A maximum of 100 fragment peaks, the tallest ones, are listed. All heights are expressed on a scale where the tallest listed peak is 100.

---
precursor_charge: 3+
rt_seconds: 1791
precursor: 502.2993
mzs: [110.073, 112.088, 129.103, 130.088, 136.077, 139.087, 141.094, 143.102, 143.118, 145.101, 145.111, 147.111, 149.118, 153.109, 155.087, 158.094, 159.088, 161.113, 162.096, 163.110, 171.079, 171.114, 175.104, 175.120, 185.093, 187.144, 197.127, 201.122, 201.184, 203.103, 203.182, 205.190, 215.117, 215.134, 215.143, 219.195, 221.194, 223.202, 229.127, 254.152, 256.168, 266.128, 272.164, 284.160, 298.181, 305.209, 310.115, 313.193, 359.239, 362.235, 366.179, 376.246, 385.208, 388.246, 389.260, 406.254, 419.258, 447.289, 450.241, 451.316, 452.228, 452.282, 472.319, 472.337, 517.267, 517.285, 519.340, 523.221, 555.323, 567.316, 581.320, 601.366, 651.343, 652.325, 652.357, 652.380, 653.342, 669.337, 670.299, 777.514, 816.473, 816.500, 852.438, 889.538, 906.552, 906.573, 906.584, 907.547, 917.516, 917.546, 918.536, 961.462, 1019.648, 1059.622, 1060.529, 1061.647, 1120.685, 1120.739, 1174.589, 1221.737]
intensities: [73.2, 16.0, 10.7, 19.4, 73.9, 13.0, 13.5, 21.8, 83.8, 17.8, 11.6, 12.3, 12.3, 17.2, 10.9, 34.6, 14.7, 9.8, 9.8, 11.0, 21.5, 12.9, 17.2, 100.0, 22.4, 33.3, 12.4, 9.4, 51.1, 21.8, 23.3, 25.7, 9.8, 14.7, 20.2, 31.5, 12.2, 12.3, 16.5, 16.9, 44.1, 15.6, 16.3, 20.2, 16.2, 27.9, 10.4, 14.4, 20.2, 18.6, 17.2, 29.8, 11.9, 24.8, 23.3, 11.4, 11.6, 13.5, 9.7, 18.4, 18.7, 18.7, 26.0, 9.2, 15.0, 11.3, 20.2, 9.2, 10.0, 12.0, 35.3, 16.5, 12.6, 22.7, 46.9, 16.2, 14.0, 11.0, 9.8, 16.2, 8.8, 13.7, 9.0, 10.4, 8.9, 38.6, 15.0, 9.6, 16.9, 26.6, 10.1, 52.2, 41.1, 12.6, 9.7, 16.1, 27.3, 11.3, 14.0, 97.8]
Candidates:
1) (ac)-AGITTIEAVK(itraq8)R (90%)
Modifications: acetylation on the N-terminus and an iTRAQ 8-plex tag on K10
Formula: C59[13C]7H117N18[15N]O20
Theoretical neutral mass: 1503.8927 Da
Backbone bonds with an ion: 7 of 10
Protein's organism: Felis catus
Observed mass: 1503.876 Da
Order taken from the database: A1-G2, A8-K10
What each peak is:
- 175.120: y1
- 777.514: y4
- 389.260: y4^2
- 906.573: y5
- 1019.648: y6
- 1120.685: y7
- 1221.737: y8
- 171.079: b2
- 284.160: b3
- 385.208: b4
- 158.094: y1-NH3
- 889.538: y5-NH3
- 581.320: b6-H2O
- 256.168: a3
- 112.088: Imm-R-NH3

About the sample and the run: Sample species: Felis catus. Recorded for this sample: time: 7 days post-infection. Protease used: trypsin. Spectra were acquired on TripleTOF 5600.